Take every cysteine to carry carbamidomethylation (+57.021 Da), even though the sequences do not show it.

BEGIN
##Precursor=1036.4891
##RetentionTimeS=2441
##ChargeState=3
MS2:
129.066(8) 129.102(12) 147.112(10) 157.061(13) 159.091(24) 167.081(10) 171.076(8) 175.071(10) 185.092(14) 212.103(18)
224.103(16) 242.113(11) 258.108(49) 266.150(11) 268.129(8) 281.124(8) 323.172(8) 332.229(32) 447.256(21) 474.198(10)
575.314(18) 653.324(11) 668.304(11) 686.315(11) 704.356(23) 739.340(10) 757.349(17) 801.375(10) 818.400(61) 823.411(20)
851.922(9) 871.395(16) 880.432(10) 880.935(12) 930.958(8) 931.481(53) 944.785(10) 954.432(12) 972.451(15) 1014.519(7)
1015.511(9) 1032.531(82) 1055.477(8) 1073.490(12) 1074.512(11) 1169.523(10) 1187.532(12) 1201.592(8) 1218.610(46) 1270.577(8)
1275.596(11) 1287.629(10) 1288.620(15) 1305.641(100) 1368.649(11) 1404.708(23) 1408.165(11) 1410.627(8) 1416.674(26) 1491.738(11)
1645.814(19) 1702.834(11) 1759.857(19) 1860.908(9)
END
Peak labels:
y1 +K 147.11
y28(2+) 1416.67
y28(3+) 944.79
b2 +SS 175.07
y1-H2O 129.10
y28-NH3(2+) 1408.17
b2-H2O 157.06
b3-H2O 258.11
Imm-W 159.09
Rank 1: SSTPSVNGTFANATGGPGSVSWTLN(-nh3)EQDSKK
Confidence: speculative, 10%
Also possible: SSTPSVN(-nh3)GTFANATGGPGSVSWTLNEQDSKK (speculative, 10%); SSTPSVNGTFAN(-nh3)ATGGPGSVSWTLNEQDSKK (speculative, 10%)
The peaks do not settle the modification site.
Observed mass: 3106.445 Da

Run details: Organism: Prevotella intermedia ATCC 25611 = DSM 20706. Sample conditions: strain: ATCC 25611. The peptides result from digestion with trypsin. Analysis was carried out on Orbitrap Fusion Lumos.